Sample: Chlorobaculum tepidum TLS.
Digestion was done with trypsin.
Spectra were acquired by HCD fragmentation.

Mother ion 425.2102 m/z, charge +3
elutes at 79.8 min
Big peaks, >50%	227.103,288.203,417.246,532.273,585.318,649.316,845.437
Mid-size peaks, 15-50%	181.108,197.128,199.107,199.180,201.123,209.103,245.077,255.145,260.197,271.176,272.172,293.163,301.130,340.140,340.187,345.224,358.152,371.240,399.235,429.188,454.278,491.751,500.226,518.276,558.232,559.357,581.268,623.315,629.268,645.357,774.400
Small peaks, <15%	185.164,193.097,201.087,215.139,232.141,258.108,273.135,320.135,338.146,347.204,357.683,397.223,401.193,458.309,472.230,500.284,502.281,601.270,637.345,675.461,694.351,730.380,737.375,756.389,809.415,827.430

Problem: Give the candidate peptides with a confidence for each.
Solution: AGYHAELDELR [almost certain]

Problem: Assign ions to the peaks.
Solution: 271.176: y2-17, 288.203: y2, 320.135: internal-HAE-18, 338.146: internal-HAE, 358.152: internal-GYH, 399.235: y3-18, 401.193: a4, 417.246: y3, 429.188: b4, 472.230: a5, 491.751: y8^2, 500.226: b5, 532.273: y4, 601.270: a6, 629.268: b6, 645.357: y5, 756.389: y6-18, 774.400: y6, 827.430: y7-18, 845.437: y7

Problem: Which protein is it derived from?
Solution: DNA mismatch repair protein MutS (mutS, Q8KCC0), residues 441 to 451.